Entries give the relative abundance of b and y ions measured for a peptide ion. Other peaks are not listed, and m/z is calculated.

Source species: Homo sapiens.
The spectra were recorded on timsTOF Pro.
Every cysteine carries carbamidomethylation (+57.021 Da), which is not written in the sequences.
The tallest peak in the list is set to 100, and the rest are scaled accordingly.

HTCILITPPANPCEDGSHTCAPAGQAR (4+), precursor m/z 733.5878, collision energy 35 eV
239.114 (int. 73) (b2), 369.702 (int. 63) (b6^2+), 420.226 (int. 76) (b7^2+), 512.229 (int. 43) (b4)
599.326 (int. 45) (y6), 625.313 (int. 44) (b5), 670.363 (int. 46) (y7), 738.397 (int. 58) (b6)
808.831 (int. 100) (y15^2+), 830.394 (int. 85) (y8), 839.444 (int. 56) (b7), 857.357 (int. 89) (y16^2+)
860.395 (int. 18) (b15^2+), 914.378 (int. 38) (y17^2+), 931.441 (int. 72) (y9), 998.423 (int. 51) (y19^2+)
1046.950 (int. 61) (y20^2+), 1051.475 (int. 6) (b19^2+), 1104.587 (int. 65) (b10), 1212.554 (int. 59) (y12)

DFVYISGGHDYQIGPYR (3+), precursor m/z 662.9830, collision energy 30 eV
263.103 (int. 100) (b2), 338.182 (int. 50) (y2), 362.171 (int. 63) (b3), 435.235 (int. 70) (y3)
574.778 (int. 15) (y9^2+), 605.341 (int. 32) (y5), 675.315 (int. 94) (y12^2+), 731.857 (int. 57) (y13^2+)
733.399 (int. 55) (y6), 813.389 (int. 63) (y14^2+), 862.923 (int. 65) (y15^2+), 896.462 (int. 56) (y7)
1011.489 (int. 68) (y8), 1349.623 (int. 43) (y12)

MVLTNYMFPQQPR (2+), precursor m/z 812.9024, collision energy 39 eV
231.116 (int. 47) (b2), 272.172 (int. 100) (y2), 400.230 (int. 67) (y3), 445.248 (int. 90) (b4)
528.289 (int. 55) (y4), 559.291 (int. 39) (b5), 625.342 (int. 95) (y5), 722.354 (int. 66) (b6)
772.410 (int. 69) (y6), 853.395 (int. 29) (b7), 903.451 (int. 35) (y7), 1066.514 (int. 44) (y8)
1180.557 (int. 52) (y9), 1281.604 (int. 75) (y10), 1394.688 (int. 23) (y11)

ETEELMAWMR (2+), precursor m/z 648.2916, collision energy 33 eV
306.159 (int. 56) (y2), 360.140 (int. 64) (b3), 489.183 (int. 12) (b4), 492.239 (int. 60) (y3)
563.276 (int. 43) (y4), 602.267 (int. 39) (b5), 694.316 (int. 100) (y5), 733.307 (int. 29) (b6)
807.400 (int. 44) (y6), 936.443 (int. 72) (y7), 1065.486 (int. 31) (y8), 1166.533 (int. 18) (y9)